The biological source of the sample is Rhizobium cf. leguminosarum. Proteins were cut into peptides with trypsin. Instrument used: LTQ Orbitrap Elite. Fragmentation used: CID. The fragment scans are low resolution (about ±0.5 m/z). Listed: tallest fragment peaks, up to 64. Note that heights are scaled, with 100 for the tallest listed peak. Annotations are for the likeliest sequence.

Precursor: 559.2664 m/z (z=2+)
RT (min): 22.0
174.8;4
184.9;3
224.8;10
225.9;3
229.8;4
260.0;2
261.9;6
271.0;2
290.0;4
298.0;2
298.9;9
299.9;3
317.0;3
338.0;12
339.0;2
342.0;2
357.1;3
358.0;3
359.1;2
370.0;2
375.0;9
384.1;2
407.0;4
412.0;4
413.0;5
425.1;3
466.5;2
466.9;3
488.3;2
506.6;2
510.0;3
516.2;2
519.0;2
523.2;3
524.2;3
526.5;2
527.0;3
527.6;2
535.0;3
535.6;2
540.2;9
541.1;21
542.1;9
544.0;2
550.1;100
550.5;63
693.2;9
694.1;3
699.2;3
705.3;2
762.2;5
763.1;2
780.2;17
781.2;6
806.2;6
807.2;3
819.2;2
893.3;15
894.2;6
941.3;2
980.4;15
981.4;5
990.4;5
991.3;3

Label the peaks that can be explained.
y4^2: 298.9
y5 +P: 693.2
y7 +LS: 893.3
y8 +S: 980.4
b2 +HS: 224.8
b4 +LS: 425.1
b4-18: 407.0
y2 or b3: 338.0
y6 or b7: 780.2
precursor-18^2: 550.1
y5 M+1: 694.1
y7 M+1: 894.2
y8 M+1: 981.4

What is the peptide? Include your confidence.
HSLSPEEYR
ID confidence: confident, 99%
Alternative assignments: n/a

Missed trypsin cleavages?
Missed cleavages: none.

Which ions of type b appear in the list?
b2 and b4.

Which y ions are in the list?
y4, y5, y7 and y8.

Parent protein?
Putative transcriptional regulator (GGE66_001891, A0A7Z0E4Z1, Rhizobium leguminosarum), residues 97 to 105 (shared; other genes: 3).